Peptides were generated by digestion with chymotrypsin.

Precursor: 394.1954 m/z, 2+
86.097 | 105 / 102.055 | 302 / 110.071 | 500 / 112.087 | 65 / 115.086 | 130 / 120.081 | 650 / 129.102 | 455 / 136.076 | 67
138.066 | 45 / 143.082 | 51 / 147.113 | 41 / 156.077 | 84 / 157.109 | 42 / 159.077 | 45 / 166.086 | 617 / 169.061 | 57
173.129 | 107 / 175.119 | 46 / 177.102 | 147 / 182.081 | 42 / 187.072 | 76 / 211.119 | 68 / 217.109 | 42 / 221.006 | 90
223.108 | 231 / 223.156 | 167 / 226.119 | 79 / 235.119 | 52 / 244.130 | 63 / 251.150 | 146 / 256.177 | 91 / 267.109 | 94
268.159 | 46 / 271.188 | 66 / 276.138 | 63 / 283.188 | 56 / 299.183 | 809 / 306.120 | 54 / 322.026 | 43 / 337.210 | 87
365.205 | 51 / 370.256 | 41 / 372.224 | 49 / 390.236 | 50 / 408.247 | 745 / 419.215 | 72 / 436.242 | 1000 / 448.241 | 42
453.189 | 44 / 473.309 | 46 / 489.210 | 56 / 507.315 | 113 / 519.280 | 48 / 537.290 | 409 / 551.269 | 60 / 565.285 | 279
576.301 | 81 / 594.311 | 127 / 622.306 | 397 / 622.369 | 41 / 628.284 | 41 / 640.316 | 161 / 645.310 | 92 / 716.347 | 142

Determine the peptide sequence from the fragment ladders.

The precursor has m/z 394.1954 and charge 2+, which gives a neutral mass of 786.376 Da.

From the C-terminus, the y series, with water plus one proton (19.018) as its origin:
y1 166.086: +147.068 = F
y2 223.108: +57.022 = G
y4 489.210: +266.102 = a gap, perhaps E + H
y5 645.310: +156.100 = R
y6 716.347: +71.037 = A
Difference between MH+ and the last y ion: 71.04 = A

b series, reading in from the N-terminus, initial value a proton (1.007):
b2 143.082: +142.075 = tentatively A + A
b3 299.183: +156.101 = R
b4 436.242: +137.059 = H
b5 565.285: +129.043 = E
b6 622.306: +57.021 = G
Gap between the last b ion and the whole peptide (MH+, less water): 147.07 = F

matched_peptide = AARHEGF; calculated_mass = 786.377 Da.

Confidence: 99%
Peak annotations: 102.06 (Imm-E), 110.07 (Imm-H), 112.09 (Imm-R-NH3), 115.09 (a2), 120.08 (Imm-F), 143.08 (b2), 159.08 (internal EG-CO), 166.09 (y1), 169.06 (internal EG-H2O), 187.07 (internal EG), 223.11 (y2), 267.11 (internal HE), 271.19 (a3), 299.18 (b3), 365.21 (internal ARH), 408.25 (a4), 419.22 (b4-NH3), 436.24 (b4), 489.21 (y4), 537.29 (a5), 565.29 (b5), 594.31 (a6), 622.31 (b6), 628.28 (y5-NH3), 645.31 (y5), 716.35 (y6)